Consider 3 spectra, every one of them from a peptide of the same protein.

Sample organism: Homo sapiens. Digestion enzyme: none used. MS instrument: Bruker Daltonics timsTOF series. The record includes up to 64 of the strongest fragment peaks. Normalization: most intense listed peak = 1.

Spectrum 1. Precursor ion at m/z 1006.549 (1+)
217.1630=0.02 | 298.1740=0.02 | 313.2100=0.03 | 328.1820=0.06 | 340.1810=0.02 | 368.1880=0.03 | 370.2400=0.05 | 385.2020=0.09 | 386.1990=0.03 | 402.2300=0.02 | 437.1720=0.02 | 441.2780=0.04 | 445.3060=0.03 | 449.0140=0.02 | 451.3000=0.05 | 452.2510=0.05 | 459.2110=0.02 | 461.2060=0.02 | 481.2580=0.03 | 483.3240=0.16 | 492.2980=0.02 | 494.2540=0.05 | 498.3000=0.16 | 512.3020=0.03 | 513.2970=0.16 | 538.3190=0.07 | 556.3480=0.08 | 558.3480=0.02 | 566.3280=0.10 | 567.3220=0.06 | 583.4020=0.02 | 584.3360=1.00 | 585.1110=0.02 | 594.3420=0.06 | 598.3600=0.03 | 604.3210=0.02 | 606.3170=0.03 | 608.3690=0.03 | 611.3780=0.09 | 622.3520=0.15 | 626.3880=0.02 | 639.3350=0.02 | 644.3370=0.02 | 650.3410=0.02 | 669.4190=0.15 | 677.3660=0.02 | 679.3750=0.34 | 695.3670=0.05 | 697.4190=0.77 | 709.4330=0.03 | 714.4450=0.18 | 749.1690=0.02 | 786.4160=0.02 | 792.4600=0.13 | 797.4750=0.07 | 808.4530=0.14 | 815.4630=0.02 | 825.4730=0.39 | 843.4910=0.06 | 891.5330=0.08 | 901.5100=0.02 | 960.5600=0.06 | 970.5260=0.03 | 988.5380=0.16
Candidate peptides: {"DVIGKALQY": "99%"}
Matched peaks: 584.3360 [b6]; 697.4190 [b7]; 825.4730 [b8]; 679.3750 [y6]; 513.2970 [b5]; 988.5380 [p-H2O]; 669.4190 [a7]; 622.3520 [y5]; 808.4530 [b8-NH3]; 792.4600 [y7]; 566.3280 [b6-H2O]; 385.2020 [b4]; 556.3480 [a6]; 891.5330 [y8]; 797.4750 [a8]; 328.1820 [b3]; 567.3220 [b6-NH3]; 494.2540 [y4]; 370.2400 [int(IGKA)]; 441.2780 [int(KALQ)]; 386.1990 [b4+i]

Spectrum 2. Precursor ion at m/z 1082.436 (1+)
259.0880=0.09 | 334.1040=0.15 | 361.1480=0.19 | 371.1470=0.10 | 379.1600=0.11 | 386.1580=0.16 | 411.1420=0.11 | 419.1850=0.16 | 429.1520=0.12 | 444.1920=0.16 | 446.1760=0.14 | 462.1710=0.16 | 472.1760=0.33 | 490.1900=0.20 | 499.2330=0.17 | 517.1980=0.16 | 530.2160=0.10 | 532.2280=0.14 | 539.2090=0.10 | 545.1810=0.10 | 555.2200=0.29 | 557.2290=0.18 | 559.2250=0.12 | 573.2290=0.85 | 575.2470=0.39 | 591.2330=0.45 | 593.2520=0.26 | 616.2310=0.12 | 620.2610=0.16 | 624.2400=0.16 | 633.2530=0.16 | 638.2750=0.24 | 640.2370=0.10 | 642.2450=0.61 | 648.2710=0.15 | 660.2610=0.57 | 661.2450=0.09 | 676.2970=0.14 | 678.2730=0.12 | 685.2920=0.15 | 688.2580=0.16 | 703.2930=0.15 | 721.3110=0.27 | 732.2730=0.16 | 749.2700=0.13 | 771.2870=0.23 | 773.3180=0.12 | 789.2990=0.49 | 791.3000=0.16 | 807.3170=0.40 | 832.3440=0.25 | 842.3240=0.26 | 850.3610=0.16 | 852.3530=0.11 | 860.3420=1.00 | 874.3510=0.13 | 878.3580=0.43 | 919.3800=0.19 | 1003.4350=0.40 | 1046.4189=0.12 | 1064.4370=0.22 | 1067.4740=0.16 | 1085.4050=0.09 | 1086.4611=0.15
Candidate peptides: {"ETMQTSEAW": "99%"}
Matched peaks: 860.3420 [b8-H2O]; 573.2290 [b5-H2O]; 660.2610 [b6-H2O]; 789.2990 [b7-H2O]; 591.2330 [b5]; 878.3580 [b8]; 807.3170 [b7]; 575.2470 [y5-H2O]; 472.1760 [b4-H2O]; 721.3110 [y6]; 593.2520 [y5]; 1064.4370 [p-H2O]; 490.1900 [b4]; 361.1480 [int(TMQ)]; 850.3610 [a8]; 703.2930 [y6-H2O]; 678.2730 [b6]; 852.3530 [y7]; 661.2450 [b6-NH3]

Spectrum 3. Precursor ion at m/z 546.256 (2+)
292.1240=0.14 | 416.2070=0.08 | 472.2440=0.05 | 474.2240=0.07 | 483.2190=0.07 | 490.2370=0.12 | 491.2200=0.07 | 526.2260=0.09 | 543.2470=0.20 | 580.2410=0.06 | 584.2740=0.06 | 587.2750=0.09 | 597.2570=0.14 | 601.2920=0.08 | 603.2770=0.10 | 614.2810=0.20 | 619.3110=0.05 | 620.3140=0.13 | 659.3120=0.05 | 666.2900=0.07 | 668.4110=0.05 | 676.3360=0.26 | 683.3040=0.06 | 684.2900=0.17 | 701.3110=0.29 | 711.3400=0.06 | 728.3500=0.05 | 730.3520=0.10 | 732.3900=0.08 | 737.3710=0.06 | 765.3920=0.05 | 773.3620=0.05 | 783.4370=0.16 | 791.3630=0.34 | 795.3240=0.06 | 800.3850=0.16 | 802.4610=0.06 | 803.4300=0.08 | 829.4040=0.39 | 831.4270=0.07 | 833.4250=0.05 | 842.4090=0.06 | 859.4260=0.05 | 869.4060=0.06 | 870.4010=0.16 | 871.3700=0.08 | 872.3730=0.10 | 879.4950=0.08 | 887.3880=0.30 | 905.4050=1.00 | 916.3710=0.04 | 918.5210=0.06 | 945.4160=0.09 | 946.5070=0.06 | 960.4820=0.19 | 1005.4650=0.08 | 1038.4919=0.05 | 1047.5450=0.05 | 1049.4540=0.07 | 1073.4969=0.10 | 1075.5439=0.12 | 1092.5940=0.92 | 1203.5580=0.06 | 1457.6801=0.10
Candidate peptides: {"SVNDGKQASW": "99%"}
Matched peaks: 905.4050 [y8]; 791.3630 [y7]; 676.3360 [y6]; 800.3850 [b8]; 292.1240 [y2]; 601.2920 [b6]; 491.2200 [y4]; 869.4060 [b9-H2O]; 711.3400 [b7-H2O]; 659.3120 [y6-NH3]; 619.3110 [y5]; 773.3620 [y7-H2O]

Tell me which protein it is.
Dihydropyrimidine dehydrogenase [NADP(+)] (DPYD, Q12882).

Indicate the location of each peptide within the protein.
ETMQTSEAW (467-475), SVNDGKQASW (492-501), DVIGKALQY (923-931).

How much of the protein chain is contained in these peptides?
The sequence coverage is 28 of 1025 residues, equal to 3%.